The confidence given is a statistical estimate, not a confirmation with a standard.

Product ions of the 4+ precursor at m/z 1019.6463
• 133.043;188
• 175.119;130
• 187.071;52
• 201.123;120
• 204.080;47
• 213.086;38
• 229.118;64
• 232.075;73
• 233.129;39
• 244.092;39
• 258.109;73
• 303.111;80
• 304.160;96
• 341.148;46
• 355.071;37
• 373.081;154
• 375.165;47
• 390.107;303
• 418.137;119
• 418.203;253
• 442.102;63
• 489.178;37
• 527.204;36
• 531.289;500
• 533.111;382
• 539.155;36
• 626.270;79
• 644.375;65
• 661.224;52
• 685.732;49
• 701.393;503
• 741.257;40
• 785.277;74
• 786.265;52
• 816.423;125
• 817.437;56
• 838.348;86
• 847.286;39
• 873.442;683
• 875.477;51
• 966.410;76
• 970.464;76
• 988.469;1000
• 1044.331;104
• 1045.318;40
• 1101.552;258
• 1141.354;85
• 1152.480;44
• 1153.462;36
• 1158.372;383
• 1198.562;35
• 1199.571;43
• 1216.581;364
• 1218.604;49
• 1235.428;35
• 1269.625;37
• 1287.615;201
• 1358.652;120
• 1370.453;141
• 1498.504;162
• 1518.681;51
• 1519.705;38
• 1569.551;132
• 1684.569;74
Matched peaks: 175.119 -> y1 +R, 304.160 -> y2 +E, 418.203 -> y3 +N, 531.289 -> y4 +L, 644.375 -> y5 +I, 701.393 -> y6 +G, 816.423 -> y7 +D, 873.442 -> y8 +G, 988.469 -> y9 +D, 1101.552 -> y10 +I, 1216.581 -> y11 +D, 1287.615 -> y12 +A, 1358.652 -> y13 +A, 1518.681 -> y14 +C(cam), 373.081 -> b3 +C(pyrocam)DN, 533.111 -> b4 +C(cam), 1044.331 -> b8, 1158.372 -> b9 +N, 1370.453 -> b11 +PD, 685.732 -> b11++, 1498.504 -> b12 +Q, 1569.551 -> b13 +A, 785.277 -> b13++, 1684.569 -> b14 +D, 970.464 -> y9-H2O, 1198.562 -> y11-H2O, 355.071 -> b3-H2O, 1141.354 -> b9-NH3, 187.071 -> internal AD, 201.123 -> internal DI-CO, 204.080 -> internal AC(cam)-CO, 213.086 -> internal PD, 229.118 -> internal DI, 232.075 -> internal AC(cam), 244.092 -> internal DQ, 258.109 -> internal AAD, 303.111 -> internal AC(cam)A, 375.165 -> internal PYN, 390.107 -> internal DNC(cam), 418.137 -> internal DAC(cam)A, 626.270 -> internal PYNHN, 133.043 -> imm C(cam), 1199.571 -> y11-H2O isotope
Sequence: C(pyrocam)DNC(cam)PYNHNPDQADTDNNGEGDAC(cam)AADIDGDGILNER, 70% / anything else, 30%

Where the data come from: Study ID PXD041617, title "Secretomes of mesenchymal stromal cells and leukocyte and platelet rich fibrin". Sample from Homo sapiens. The digesting enzyme was trypsin. MS instrument: LTQ Orbitrap Elite | fragmentation: HCD.